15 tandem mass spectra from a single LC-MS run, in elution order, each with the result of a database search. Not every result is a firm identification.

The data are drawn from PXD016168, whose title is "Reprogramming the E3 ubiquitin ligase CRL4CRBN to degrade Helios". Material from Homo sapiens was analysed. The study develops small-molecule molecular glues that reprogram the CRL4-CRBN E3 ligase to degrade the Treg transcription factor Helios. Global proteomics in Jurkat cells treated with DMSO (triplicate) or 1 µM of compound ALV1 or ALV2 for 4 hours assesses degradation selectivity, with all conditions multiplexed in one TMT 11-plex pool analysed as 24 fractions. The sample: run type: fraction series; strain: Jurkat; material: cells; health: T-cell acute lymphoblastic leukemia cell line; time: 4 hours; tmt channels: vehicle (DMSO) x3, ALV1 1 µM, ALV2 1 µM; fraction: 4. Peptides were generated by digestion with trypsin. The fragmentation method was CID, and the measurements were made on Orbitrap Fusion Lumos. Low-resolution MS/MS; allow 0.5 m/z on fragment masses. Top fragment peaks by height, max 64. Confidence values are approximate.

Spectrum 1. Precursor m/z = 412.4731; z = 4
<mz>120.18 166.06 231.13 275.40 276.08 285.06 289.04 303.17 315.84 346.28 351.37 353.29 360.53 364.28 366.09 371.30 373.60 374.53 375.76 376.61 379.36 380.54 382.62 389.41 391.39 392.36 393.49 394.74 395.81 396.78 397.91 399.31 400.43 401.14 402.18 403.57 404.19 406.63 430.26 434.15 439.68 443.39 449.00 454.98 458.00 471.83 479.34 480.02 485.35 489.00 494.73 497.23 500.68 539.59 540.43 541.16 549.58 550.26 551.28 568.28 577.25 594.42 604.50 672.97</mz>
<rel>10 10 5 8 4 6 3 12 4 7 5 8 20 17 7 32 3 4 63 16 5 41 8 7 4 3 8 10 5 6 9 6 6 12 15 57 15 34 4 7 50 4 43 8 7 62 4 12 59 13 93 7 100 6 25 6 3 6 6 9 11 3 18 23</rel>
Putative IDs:
1. (tmt)-RPSSTALHQHHF (85%)
Molecular formula: C70[13C]4H112N23[15N]O19
Identified fragments: 120.18 (Imm-F); 166.06 (y1); 303.17 (y2); 353.29 (y5++); 403.57 (b9+++); 449.00 (b10+++); 471.83 (b7++); 494.73 (b11+++); 540.43 (b8++); 550.26 (y4-H2O); 568.28 (y4); 604.50 (b9++); 672.97 (b10++)

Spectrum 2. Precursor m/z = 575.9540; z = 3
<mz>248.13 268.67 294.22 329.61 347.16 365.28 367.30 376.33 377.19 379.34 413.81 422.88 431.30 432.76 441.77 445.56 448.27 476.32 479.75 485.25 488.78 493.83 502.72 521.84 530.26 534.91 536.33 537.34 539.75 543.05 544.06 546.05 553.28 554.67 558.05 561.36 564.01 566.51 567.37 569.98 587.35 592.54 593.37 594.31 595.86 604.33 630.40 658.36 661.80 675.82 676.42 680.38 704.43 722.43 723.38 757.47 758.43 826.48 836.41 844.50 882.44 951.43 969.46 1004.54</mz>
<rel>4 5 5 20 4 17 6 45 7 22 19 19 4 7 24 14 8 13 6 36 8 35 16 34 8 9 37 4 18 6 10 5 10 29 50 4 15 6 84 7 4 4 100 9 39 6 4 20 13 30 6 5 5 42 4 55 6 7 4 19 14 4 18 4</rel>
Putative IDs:
1. (tmt)-HYGAVSC(cam)EGC(cam)K(tmt) (99%)
Molecular formula: C67[13C]8H118N18[15N]2O22S2
Identified fragments: 268.67 (y2++); 294.22 (b3++); 367.30 (b1); 376.33 (y1); 377.19 (y1 13C); 379.34 (b5++); 413.81 (b6-H2O++); 422.88 (b6++); 432.76 (y5-H2O++); 441.77 (y5++); 476.32 (y6-H2O++); 485.25 (y6++); 493.83 (b7-H2O++); 502.72 (b7++); 530.26 (b2); 534.91 (y7++); 536.33 (y2); 537.34 (y2 13C); 567.37 (b8++); 587.35 (b3); 593.37 (y3); 594.31 (y3 13C); 595.86 (b9++); 630.40 (a4); 658.36 (b4); 675.82 (b10++); 680.38 (y10++); 704.43 (y4-H2O); 722.43 (y4); 723.38 (y4 13C); 757.47 (b5); 758.43 (b5 13C); 826.48 (b6-H2O); 844.50 (b6); 882.44 (y5); 951.43 (y6-H2O); 969.46 (y6); 1004.54 (b7)

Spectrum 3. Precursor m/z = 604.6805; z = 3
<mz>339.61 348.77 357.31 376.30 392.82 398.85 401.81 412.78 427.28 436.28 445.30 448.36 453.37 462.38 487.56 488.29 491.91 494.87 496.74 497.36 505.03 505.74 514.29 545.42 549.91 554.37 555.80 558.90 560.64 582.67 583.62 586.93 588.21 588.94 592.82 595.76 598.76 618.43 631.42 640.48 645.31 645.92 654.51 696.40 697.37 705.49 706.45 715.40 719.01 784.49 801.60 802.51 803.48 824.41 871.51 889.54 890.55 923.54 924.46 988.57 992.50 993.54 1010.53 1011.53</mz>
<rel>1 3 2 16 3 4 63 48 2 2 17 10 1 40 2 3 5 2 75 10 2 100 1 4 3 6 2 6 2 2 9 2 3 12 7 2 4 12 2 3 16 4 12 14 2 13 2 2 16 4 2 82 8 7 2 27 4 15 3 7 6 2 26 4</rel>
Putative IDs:
1. (tmt)-EHSLQVSPSLEK(tmt) (99%)
Molecular formula: C74[13C]8H136N18[15N]2O25
Identified fragments: 348.77 (b4++); 376.30 (y1); 401.81 (y5++); 412.78 (b5++); 445.30 (y6++); 462.38 (b6++); 488.29 (y2-NH3); 496.74 (b7-H2O++); 505.74 (b7++); 554.37 (b8++); 558.90 (y8++); 588.94 (b9-H2O++); 618.43 (y3); 645.31 (b10-H2O++); 654.51 (b10++); 696.40 (b4); 697.37 (b4 13C); 705.49 (y4); 706.45 (y4 13C); 719.01 (b11++); 784.49 (y5-H2O); 802.51 (y5); 803.48 (y5 13C); 824.41 (b5); 889.54 (y6); 890.55 (y6 13C); 923.54 (b6); 924.46 (b6 13C); 988.57 (y7); 1010.53 (b7); 1011.53 (b7 13C)

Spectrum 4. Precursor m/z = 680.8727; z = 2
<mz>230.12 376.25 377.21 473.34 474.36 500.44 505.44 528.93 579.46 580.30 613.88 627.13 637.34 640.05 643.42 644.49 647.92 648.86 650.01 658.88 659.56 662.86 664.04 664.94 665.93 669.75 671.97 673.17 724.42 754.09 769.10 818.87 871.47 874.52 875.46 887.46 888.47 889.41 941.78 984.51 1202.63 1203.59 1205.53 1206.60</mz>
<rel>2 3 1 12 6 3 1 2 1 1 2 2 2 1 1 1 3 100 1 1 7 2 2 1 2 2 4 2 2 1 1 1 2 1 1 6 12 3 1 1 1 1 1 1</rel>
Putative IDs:
1. (tmt)-M(ox)LFSTC(cam)K(tmt) (90%)
Molecular formula: C54[13C]8H103N11[15N]2O16S2
Identified fragments: 376.25 (y1); 473.34 (b2-NH3); 671.97 (prec-H2O++); 871.47 (y5)

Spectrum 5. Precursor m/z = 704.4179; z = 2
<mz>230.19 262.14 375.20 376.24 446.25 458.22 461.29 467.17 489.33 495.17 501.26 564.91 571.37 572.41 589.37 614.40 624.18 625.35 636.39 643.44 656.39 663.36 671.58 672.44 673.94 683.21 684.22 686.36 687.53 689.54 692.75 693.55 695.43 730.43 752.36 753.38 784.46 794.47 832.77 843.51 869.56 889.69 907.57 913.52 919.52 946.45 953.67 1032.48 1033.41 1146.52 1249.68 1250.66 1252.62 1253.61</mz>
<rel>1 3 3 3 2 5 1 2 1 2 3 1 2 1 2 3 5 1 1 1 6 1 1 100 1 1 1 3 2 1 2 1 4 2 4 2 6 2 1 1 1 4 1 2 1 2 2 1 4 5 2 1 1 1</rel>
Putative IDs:
1. (tmt)-AAEISAM(ox)LK(tmt) (90%)
Molecular formula: C56[13C]8H112N12[15N]2O18S
Identified fragments: 376.24 (y1); 501.26 (b3); 614.40 (b4); 695.43 (prec-H2O++); 794.47 (y5); 889.69 (y6-H2O)

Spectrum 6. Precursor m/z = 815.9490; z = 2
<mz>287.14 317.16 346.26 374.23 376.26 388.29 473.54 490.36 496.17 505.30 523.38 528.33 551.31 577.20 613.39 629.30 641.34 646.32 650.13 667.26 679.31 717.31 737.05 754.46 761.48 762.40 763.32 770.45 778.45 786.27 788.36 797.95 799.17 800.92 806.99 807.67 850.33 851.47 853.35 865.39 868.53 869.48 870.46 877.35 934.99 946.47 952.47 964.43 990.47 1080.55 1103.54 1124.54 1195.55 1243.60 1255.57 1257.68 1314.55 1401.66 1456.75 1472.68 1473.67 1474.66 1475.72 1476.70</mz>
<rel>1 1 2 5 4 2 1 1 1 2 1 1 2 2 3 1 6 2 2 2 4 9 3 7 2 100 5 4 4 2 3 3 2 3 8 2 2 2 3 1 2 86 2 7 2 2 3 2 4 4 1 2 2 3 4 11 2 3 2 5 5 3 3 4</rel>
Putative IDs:
1. (tmt)-GSPGLLDPC(cam)EK(tmt) (99%)
Molecular formula: C65[13C]8H121N15[15N]2O22S
Identified fragments: 287.14 (b1); 346.26 (a2); 374.23 (b2); 376.26 (y1); 505.30 (y2); 528.33 (b4); 613.39 (a5); 641.34 (b5); 754.46 (b6); 762.40 (y4); 763.32 (y4 13C); 806.99 (prec-H2O++); 869.48 (b7); 870.46 (b7 13C); 877.35 (y5); 990.47 (y6); 1255.57 (b10); 1257.68 (y9)

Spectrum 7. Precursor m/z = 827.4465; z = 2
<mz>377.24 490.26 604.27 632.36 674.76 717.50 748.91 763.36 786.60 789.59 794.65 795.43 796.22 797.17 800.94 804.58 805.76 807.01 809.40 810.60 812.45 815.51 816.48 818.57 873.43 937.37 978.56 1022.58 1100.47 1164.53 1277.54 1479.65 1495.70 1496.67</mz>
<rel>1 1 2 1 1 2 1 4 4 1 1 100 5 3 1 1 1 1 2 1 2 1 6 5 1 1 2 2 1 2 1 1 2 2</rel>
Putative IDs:
1. (tmt)-FLNLSSSPSM(ox)AVR (90%)
Molecular formula: C69[13C]4H121N18[15N]O22S
Identified fragments: 604.27 (b3); 763.36 (y7); 786.60 (b5-H2O); 818.57 (prec-H2O++); 978.56 (b7)

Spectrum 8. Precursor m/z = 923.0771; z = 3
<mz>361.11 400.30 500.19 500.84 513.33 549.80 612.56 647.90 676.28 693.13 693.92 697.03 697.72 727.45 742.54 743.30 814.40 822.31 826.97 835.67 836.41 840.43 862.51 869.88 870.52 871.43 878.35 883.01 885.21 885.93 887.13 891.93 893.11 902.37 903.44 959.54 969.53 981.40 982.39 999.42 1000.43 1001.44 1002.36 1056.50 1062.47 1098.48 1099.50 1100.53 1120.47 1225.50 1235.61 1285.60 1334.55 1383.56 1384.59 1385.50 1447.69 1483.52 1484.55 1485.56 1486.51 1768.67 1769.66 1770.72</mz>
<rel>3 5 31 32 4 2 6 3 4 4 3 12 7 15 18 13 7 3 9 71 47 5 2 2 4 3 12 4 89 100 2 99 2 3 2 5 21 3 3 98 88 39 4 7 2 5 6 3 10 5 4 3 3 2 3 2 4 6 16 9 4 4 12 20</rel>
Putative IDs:
1. (tmt)-YPEDDPDYC(cam)VWVPPEGQSGDGR (90%)
Molecular formula: C118[13C]4H172N29[15N]O42S
Identified fragments: 500.19 (y10++); 549.80 (y11++); 676.28 (y7); 742.54 (b10++); 835.67 (b11++); 885.21 (b12++); 902.37 (y9); 981.40 (y10-H2O); 999.42 (y10); 1098.48 (y11); 1383.56 (y13); 1384.59 (b9); 1385.50 (b9 13C); 1483.52 (b10); 1768.67 (b12)

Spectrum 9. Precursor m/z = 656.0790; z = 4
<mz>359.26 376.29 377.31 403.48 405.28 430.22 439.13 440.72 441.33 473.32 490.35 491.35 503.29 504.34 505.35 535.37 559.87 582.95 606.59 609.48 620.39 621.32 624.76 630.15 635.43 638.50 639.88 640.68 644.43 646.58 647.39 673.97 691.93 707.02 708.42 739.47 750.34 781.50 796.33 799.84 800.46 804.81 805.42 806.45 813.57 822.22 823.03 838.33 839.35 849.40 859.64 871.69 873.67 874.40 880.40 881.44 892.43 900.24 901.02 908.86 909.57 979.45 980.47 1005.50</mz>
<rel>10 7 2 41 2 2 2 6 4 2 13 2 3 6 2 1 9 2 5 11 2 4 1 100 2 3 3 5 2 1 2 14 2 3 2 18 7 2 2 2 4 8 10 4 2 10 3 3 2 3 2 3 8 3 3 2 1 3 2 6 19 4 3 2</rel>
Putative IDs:
1. (tmt)-YAAC(cam)NAVGQM(ox)ATDFAPGFQK(tmt) (90%)
Molecular formula: C110[13C]8H179N27[15N]2O34S2
Identified fragments: 359.26 (y1-NH3); 376.29 (y1); 377.31 (y1 13C); 403.48 (y5++); 490.35 (b7++); 504.34 (y2); 505.35 (y2 13C); 691.93 (b11++); 708.42 (y4); 805.42 (y5); 806.45 (y5 13C); 822.22 (y13++); 873.67 (b14++); 880.40 (b6); 979.45 (b7); 980.47 (b7 13C)

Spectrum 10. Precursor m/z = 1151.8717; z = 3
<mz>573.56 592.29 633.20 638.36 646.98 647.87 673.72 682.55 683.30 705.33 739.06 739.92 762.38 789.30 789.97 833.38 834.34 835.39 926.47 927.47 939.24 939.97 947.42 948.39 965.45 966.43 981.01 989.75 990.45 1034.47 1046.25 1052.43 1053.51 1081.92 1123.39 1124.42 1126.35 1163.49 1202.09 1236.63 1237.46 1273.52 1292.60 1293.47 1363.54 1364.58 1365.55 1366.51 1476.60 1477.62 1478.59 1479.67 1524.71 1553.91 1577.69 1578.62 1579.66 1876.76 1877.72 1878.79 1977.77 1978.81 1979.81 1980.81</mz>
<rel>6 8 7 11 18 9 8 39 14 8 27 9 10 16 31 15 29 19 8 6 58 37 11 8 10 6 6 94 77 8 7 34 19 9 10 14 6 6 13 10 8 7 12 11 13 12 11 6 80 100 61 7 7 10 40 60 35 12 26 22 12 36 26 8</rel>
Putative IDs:
1. (tmt)-SMANEANSEEAITPQQSAELASMELNESSR (99%)
Molecular formula: C136[13C]4H230N39[15N]O57S2
Identified fragments: 592.29 (y5); 633.20 (b4); 646.98 (b10++); 705.33 (y6); 762.38 (b5 or y14++); 789.30 (b13++); 833.38 (b6); 834.34 (y7); 835.39 (y7 13C); 939.24 (y17++); 947.42 (b7); 965.45 (y8); 966.43 (y8 13C); 989.75 (y18++); 1034.47 (b8); 1046.25 (y19++); 1052.43 (y9); 1053.51 (y9 13C); 1081.92 (y20++); 1123.39 (y10); 1163.49 (b9); 1236.63 (y11); 1237.46 (y11 13C); 1292.60 (b10); 1293.47 (b10 13C); 1363.54 (b11); 1364.58 (b11 13C); 1365.55 (y12); 1366.51 (y12 13C); 1476.60 (b12); 1577.69 (b13); 1876.76 (y17); 1977.77 (y18)

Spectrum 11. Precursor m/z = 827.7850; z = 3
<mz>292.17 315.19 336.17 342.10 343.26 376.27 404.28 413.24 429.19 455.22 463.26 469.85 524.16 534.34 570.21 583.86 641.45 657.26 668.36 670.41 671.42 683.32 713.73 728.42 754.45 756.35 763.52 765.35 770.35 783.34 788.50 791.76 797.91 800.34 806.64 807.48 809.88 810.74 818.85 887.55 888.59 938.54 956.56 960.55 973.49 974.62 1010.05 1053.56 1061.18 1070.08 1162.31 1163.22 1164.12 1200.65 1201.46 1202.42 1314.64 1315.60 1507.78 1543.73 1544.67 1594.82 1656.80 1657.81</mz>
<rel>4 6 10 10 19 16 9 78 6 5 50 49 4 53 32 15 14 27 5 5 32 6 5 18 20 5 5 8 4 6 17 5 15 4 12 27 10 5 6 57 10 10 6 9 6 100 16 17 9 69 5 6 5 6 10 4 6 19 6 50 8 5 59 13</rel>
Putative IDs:
1. (tmt)-IPSNFVSPEDLDIPGHASK(tmt) (99%)
Molecular formula: C106[13C]8H179N25[15N]2O34
Identified fragments: 315.19 (a1); 336.17 (y4++); 343.26 (b1); 376.27 (y1); 413.24 (y6++); 463.26 (y2); 469.85 (y7++); 534.34 (y3); 583.86 (y9++); 641.45 (b4 or y10++); 671.42 (y4); 713.73 (y18+++); 728.42 (y5); 754.45 (y12++); 763.52 (b12-H2O++); 770.35 (b5-H2O); 788.50 (b5); 797.91 (y13++); 807.48 (y6-H2O); 887.55 (b6); 888.59 (b6 13C); 938.54 (y7); 956.56 (b7-H2O); 974.62 (b16++ or b7); 1010.05 (b17++); 1061.18 (y18-H2O++); 1070.08 (y18++); 1200.65 (b9); 1315.60 (b10); 1507.78 (y12); 1543.73 (b12); 1544.67 (b12 13C); 1594.82 (y13); 1656.80 (b13); 1657.81 (b13 13C)

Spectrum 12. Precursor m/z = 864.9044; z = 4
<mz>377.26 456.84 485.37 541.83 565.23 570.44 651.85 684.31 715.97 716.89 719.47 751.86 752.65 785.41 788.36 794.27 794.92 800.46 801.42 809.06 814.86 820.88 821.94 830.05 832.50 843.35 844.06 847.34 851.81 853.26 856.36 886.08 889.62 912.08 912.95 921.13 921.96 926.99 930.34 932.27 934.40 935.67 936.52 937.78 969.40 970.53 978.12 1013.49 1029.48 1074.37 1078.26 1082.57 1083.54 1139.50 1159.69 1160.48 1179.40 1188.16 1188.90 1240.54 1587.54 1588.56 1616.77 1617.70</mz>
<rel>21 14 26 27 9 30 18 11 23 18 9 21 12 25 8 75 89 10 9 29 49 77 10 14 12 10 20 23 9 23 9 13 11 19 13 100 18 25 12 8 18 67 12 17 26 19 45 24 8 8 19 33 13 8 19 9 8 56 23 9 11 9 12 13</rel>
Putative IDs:
1. (tmt)-FPPLGGGGGIGYEANPGVPPATM(ox)SGSMM(ox)GSDMR (55%)
2. (tmt)-FPPLGGGGGIGYEANPGVPPATM(ox)SGSM(ox)MGSDMR (35%)
3. (tmt)-FPPLGGGGGIGYEANPGVPPATM(ox)SGSMMGSDM(ox)R (5%)
Identified fragments (first sequence): 377.26 (b1); 565.23 (y5); 570.44 (b11++); 684.31 (b4); 794.27 (y15++); 843.35 (y7); 844.06 (y16++); 886.08 (b17++); 921.13 (y18++); 930.34 (y8); 935.67 (b18++); 978.12 (y19++); 1013.49 (y20++); 1074.37 (y10); 1078.26 (y21++); 1082.57 (b10); 1083.54 (b10 13C); 1139.50 (b11); 1159.69 (y22++); 1188.16 (y23++); 1587.54 (y15); 1588.56 (y15 13C); 1616.77 (b15); 1617.70 (b15 13C)

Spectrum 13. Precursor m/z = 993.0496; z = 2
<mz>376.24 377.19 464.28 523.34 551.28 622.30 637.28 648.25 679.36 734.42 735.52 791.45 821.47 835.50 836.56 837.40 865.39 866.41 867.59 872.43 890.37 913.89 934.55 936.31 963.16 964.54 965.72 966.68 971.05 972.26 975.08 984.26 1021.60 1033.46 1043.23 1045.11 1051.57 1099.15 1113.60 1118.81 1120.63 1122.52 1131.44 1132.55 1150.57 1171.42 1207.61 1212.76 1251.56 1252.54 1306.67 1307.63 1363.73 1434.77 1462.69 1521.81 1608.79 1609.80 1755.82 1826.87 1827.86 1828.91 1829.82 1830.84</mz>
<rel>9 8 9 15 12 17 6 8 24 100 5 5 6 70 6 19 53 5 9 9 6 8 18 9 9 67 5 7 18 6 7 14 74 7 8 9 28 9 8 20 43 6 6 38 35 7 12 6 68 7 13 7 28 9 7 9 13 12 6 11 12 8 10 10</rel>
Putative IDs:
1. (tmt)-FSSAGWVSVTPNFK(tmt) (99%)
Molecular formula: C88[13C]8H143N19[15N]2O24
Identified fragments: 376.24 (y1); 377.19 (b1); 464.28 (b2); 523.34 (y2 or a3); 551.28 (b3); 622.30 (b4); 637.28 (y3); 679.36 (b5); 734.42 (y4); 735.52 (y4 13C); 835.50 (y5); 836.56 (y5 13C); 837.40 (a6); 865.39 (b6); 866.41 (b6 13C); 934.55 (y6); 964.54 (b7); 965.72 (b7 13C); 984.26 (prec-H2O++); 1021.60 (y7); 1033.46 (b8-H2O); 1051.57 (b8); 1120.63 (y8); 1122.52 (a9); 1132.55 (b9-H2O); 1150.57 (b9); 1251.56 (b10); 1252.54 (b10 13C); 1306.67 (y9); 1307.63 (y9 13C); 1363.73 (y10); 1434.77 (y11); 1462.69 (b12); 1521.81 (y12); 1608.79 (y13); 1609.80 (b13)

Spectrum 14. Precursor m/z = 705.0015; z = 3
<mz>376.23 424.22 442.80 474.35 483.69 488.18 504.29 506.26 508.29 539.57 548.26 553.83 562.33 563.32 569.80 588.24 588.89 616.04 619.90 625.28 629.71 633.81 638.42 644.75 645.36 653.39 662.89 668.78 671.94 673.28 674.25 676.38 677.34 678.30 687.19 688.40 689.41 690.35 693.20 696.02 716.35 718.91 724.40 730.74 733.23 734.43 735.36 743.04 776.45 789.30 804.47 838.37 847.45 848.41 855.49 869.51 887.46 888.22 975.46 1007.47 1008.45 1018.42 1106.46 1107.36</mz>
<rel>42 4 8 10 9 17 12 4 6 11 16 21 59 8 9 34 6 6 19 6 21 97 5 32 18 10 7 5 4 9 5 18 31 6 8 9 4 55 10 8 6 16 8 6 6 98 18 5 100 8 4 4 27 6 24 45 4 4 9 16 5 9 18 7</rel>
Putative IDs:
1. (tmt)-HDFC(cam)WMC(cam)LGDWK(tmt) (99%)
Molecular formula: C90[13C]8H139N21[15N]2O23S3
Identified fragments: 376.23 (y1); 424.22 (y5++); 488.18 (b5++); 504.29 (y6++); 553.83 (b6++); 562.33 (y2); 563.32 (y2 13C); 569.80 (y7++); 633.81 (b7++); 662.89 (y8++); 677.34 (y3); 678.30 (y3 13C); 690.35 (b8++); 716.35 (y4-H2O); 718.91 (b9++); 734.43 (y4); 735.36 (y4 13C); 743.04 (y9++); 776.45 (b10++); 789.30 (b4); 847.45 (y5); 848.41 (y5 13C); 869.51 (b11++); 975.46 (b5); 1007.47 (y6); 1008.45 (y6 13C); 1106.46 (b6); 1107.36 (b6 13C)

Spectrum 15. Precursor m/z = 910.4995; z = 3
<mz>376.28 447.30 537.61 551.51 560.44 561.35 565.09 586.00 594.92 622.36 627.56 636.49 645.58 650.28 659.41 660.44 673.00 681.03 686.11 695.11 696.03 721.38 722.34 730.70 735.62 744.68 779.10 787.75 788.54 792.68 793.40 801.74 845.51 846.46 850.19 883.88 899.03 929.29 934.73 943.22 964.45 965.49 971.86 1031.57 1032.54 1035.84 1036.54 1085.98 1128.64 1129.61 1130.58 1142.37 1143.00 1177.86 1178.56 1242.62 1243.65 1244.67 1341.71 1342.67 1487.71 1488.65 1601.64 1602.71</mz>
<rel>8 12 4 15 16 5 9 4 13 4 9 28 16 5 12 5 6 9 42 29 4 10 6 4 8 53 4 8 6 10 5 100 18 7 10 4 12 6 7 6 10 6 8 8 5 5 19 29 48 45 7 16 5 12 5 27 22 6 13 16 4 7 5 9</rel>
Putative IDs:
1. (tmt)-ASYVAWGHSTVVNPWGEVLAK(tmt) (99%)
Molecular formula: C122[13C]8H195N29[15N]2O33
Identified fragments: 376.28 (y1); 447.30 (y2); 551.51 (b8++); 560.44 (y3); 561.35 (y3 13C); 565.09 (y8++); 594.92 (b9++); 636.49 (b10-H2O++); 645.58 (b10++); 650.28 (b4); 659.41 (y4); 660.44 (y4 13C); 686.11 (b11-H2O++); 695.11 (b11++); 721.38 (b5); 722.34 (b5 13C); 744.68 (b12++); 801.74 (b13++); 845.51 (y6); 846.46 (y6 13C); 850.19 (b14++); 943.22 (b15++); 964.45 (b7); 965.49 (b7 13C); 971.86 (b16++); 1031.57 (y7); 1032.54 (y7 13C); 1085.98 (b18++); 1128.64 (y8); 1142.37 (b19++); 1177.86 (b20++); 1242.62 (y9); 1243.65 (y9 13C); 1341.71 (y10); 1487.71 (b12)